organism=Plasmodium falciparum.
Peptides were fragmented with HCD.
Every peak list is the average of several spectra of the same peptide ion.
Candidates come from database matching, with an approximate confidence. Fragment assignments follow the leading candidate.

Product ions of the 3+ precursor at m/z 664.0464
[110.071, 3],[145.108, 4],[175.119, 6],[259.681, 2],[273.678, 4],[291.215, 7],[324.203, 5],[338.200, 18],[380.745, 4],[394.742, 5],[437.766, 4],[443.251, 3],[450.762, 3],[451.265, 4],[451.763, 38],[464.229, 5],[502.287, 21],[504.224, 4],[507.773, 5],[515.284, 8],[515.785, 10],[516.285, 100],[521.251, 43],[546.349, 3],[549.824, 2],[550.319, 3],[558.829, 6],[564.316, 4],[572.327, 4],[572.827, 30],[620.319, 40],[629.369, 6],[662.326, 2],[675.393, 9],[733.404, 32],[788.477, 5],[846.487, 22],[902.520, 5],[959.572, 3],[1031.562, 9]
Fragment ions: 175.119 is y1 | 464.229 is y4 | 521.251 is y5 | 620.319 is y6 | 733.404 is y7 | 846.487 is y8 | 959.572 is y9 | 546.349 is b2 | 273.678 is b2++ | 675.393 is b3 | 338.200 is b3++ | 788.477 is b4 | 394.742 is b4++ | 902.520 is b5 | 451.763 is b5++ | 1031.562 is b6 | 516.285 is b6++ | 572.827 is b7++ | 629.369 is b8++ | 504.224 is y5-NH3 | 443.251 is b5-NH3++ | 507.773 is b6-NH3++ | 564.316 is b7-NH3++ | 145.108 is whole tag
Ranked matches: {"(+144.10)-K(+144.10)EEINEIILVGGMTR": "99%"}
Modified residues: an iTRAQ 4-plex tag on the N-terminus and an iTRAQ 4-plex tag on K1
Molecular formula: C81[13C]6H152N22[15N]2O26S
Calculated monoisotopic mass: 1989.1172 Da
Intensity explained: 82%
Bonds covered: 11 of 14
Order not fixed by the main ion series: K1-E2, G12-T14